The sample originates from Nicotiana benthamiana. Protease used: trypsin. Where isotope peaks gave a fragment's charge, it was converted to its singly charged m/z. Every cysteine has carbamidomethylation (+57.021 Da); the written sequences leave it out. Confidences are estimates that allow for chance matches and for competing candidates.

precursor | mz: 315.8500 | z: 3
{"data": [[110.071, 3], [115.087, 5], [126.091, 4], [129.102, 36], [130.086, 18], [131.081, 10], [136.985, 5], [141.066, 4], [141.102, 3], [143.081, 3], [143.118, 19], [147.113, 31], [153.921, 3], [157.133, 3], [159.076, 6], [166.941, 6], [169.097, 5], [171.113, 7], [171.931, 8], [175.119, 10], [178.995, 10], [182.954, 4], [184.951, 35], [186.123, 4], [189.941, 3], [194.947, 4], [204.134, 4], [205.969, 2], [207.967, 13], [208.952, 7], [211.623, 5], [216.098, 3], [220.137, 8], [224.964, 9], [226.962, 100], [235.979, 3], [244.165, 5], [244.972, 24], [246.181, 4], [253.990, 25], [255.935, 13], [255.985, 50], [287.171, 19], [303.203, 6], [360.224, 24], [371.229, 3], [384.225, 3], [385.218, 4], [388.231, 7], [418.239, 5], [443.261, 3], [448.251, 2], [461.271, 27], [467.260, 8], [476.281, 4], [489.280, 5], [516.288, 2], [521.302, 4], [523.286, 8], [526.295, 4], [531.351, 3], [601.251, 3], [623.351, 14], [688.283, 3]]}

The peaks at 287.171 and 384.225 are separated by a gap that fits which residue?
Observed difference: 97.054. Matching residue: proline (P). Residue mass: 97.053.

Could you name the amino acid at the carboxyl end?
Lysine, K.

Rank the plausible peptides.
KSAPTTGGVK
Match confidence: 99%

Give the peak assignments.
{"147.113": "y1", "246.181": "y2", "303.203": "y3", "360.224": "y4", "461.271": "y5", "287.171": "b3", "384.225": "b4", "129.102": "y1-H2O", "130.086": "y1-NH3", "443.261": "y5-H2O", "467.260": "b5-H2O", "216.098": "internal TGG"}

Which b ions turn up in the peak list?
b3 and b4.